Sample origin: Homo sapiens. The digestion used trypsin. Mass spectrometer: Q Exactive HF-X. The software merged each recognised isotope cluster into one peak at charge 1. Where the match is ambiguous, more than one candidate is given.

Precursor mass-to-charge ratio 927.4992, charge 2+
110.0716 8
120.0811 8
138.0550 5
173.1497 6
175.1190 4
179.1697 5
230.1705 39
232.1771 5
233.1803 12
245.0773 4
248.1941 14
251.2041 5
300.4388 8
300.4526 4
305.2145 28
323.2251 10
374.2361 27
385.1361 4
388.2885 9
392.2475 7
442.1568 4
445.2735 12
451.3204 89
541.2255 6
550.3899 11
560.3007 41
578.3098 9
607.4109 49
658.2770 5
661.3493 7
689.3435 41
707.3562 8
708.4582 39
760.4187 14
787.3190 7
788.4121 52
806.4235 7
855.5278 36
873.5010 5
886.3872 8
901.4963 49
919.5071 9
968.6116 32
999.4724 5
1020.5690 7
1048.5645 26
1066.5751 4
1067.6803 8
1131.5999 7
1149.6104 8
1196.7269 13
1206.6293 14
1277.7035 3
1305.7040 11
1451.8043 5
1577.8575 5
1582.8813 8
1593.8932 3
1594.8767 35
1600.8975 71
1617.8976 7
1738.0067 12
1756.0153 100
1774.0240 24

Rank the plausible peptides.
[+304.2071]-S[+79.9663]ADEVLFTGVK[+304.2071]
ID confidence: 0.99

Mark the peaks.
120.0811	Imm-F
245.0773	internal-DE
305.2145	whole tag
445.2735	b2-H3PO4
451.3204	y1
550.3899	y2
560.3007	b3-H3PO4
607.4109	y3
658.2770	b3
689.3435	b4-H3PO4
708.4582	y4
787.3190	b4
788.4121	b5-H3PO4
855.5278	y5
886.3872	b5
901.4963	b6-H3PO4
968.6116	y6
999.4724	b6
1048.5645	b7-H3PO4
1067.6803	y7
1149.6104	b8-H3PO4
1196.7269	y8
1206.6293	b9-H3PO4
1305.7040	b10-H3PO4

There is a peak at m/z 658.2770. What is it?
mz=658.2770; ion=b3; description=the first 3 residues (SAD), charge 1+

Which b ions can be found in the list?
b3, b4, b5 and b6.

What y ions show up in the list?
y1, y2, y3, y4, y5, y6, y7 and y8.